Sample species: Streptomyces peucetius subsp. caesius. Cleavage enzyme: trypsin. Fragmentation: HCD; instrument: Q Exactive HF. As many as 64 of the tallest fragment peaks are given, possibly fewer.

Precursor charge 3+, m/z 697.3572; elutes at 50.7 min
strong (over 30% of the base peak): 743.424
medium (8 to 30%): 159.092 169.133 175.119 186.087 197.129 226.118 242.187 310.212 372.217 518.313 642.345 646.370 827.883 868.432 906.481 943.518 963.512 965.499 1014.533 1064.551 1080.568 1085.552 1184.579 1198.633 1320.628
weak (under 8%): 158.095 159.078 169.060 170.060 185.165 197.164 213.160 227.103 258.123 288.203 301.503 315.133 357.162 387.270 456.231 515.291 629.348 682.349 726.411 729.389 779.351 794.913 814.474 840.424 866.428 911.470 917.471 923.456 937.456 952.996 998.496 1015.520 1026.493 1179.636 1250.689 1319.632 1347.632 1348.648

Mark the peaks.
- 175.119: y1 +R
- 288.203: y2 +I
- 387.270: y3 +V
- 518.313: y4 +M
- 646.370: y5 +Q
- 743.424: y6 +P
- 372.217: y6^2
- 906.481: y7 +Y
- 963.512: y8 +G
- 1064.551: y9 +T
- 258.123: b2 +WA
- 642.345: b5 +LRD
- 868.432: b7 +PE
- 1026.493: b9 +SA
- 1184.579: b11 +TG
- 1347.632: b12 +Y
- 158.095: y1-NH3
- 629.348: y5-NH3
- 937.456: b8-H2O
- 1319.632: a12
- 159.078: internal SA
- 185.165: internal VI-CO
- 213.160: internal VI
- 226.118: internal PQ
- 227.103: internal PE
- 357.162: internal PQM
- 456.231: internal PQMV
- 159.092: immonium W
- 1320.628: a12 M+1

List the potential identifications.
* WALRDPESATGYPQMVIR | 99%

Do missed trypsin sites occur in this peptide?
Missed cleavages: 1; C-terminal to R4.

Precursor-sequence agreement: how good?
Calculated m/z 697.3544 implies an error of +4.0 ppm.

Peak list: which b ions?
b2, b5, b7, b9, b11 and b12.

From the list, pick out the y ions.
y1, y2, y3, y4, y5, y6, y7, y8 and y9.